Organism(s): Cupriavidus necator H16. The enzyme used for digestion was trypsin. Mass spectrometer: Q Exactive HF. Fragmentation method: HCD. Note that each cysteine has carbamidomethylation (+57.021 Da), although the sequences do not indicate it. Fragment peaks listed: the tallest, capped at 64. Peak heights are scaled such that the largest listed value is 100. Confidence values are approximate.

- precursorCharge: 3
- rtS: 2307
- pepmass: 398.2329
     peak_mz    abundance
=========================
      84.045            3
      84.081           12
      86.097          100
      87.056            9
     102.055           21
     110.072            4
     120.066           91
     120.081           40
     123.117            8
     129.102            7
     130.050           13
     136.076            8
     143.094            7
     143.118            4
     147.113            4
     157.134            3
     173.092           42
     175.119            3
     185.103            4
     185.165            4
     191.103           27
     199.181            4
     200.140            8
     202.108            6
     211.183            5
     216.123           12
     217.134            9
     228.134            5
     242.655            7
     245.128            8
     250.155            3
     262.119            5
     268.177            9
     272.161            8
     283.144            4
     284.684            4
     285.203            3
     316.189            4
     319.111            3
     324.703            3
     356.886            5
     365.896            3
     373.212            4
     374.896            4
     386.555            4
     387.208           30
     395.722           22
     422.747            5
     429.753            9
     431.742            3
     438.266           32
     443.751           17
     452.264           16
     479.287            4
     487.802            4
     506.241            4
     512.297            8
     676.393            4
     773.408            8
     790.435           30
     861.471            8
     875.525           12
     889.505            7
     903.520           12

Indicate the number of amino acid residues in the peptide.
10 residues.

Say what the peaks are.
y1 +T (120.07), y2 +A (191.10), b2 +KR (285.20), b5 +PFF (676.39), b6 +N (790.44), b6++ (395.72), b7 +I (903.52), b7++ (452.26), y1-H2O (102.06), y2-H2O (173.09), y3-H2O (272.16), b2-NH3 (268.18), b4-NH3 (512.30), b6-NH3 (773.41), b6-NH3++ (387.21), b7-NH3++ (443.75), a7 (875.53), internal NI-CO (200.14), internal PF-CO (217.13), internal NI (228.13), internal PF (245.13), internal FN (262.12), internal PFFN (506.24), immonium K-NH3 (84.08), immonium L/I (86.10), immonium N (87.06), immonium F (120.08)

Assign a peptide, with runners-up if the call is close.
KRPFFNIVAT, probability 0.99